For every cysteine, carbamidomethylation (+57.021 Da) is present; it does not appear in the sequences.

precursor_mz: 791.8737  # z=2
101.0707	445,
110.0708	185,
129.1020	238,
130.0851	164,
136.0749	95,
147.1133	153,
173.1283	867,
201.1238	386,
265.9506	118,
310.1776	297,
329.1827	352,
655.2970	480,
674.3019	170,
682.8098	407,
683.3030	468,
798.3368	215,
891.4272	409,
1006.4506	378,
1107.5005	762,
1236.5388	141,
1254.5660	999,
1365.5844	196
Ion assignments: 101.0707 (imm. Q), 110.0708 (imm. H), 129.1020 (y1-H2O), 130.0851 (y1-NH3), 136.0749 (imm. Y), 147.1133 (y1), 173.1283 (a2), 201.1238 (b2), 310.1776 (y2), 329.1827 (b3), 655.2970 (y5), 682.8098 (y11-H2O++), 683.3030 (y11-NH3++), 891.4272 (y7), 1006.4506 (y8), 1107.5005 (y9), 1254.5660 (y10)
Rank 1: SLQFTDVHSEEYK
Estimated probability: 99%
Other possibilities: none found
PTMs: none
Share of listed intensity explained: 89%
Cleavages seen: 8 of 12
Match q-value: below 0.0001
Protein: Eukaryotic translation initiation factor 3 subunit C (TGME49_294620, S8GL66)
Protein's organism: Toxoplasma gondii
Neutral mass: 1581.733 Da
Order not fixed by the main ion series: S1-L2, V7-H8, S9-E11

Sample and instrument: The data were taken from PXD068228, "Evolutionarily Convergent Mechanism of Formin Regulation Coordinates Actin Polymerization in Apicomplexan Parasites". This one is from Toxoplasma gondii ME49. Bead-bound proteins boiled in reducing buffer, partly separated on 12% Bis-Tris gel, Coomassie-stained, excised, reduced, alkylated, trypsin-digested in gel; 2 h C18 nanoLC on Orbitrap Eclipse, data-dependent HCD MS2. Digest: trypsin. Spectra were acquired on Orbitrap Eclipse.